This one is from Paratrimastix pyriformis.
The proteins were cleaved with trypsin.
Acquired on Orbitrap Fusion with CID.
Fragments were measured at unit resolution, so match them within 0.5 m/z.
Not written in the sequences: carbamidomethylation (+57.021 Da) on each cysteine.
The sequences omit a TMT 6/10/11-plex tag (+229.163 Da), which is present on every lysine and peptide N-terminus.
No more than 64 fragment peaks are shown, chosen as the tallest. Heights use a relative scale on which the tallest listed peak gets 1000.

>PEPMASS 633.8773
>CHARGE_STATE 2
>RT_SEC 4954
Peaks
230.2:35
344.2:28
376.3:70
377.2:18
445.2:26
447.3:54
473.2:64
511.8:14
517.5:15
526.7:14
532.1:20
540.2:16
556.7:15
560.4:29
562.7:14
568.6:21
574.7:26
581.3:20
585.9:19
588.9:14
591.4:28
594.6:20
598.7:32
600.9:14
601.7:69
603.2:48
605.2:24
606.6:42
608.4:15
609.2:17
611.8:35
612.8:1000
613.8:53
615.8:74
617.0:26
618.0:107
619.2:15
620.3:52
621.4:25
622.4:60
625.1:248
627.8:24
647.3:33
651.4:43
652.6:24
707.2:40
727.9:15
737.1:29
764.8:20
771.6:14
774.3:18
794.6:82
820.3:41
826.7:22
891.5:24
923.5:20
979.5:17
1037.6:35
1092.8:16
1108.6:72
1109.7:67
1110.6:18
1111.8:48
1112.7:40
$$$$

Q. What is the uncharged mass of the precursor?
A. 1265.740 Da, i.e. (m/z − 1.00728) × 2.

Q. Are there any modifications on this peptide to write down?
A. The answer is no.

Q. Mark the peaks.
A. {"y1": 376.3, "y2": 447.3, "y3": 560.4, "y4": 647.3, "y5": 794.6, "b1": 344.2, "b2": 473.2, "b3": 620.3, "b4": 707.2, "b5": 820.3, "b6": 891.5, "b3-NH3": 603.2, "a2": 445.2, "precursor-H2O++": 625.1, "y1 13C": 377.2, "b3 13C": 621.4}

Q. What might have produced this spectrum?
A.
#1 NEFSIAK, 99%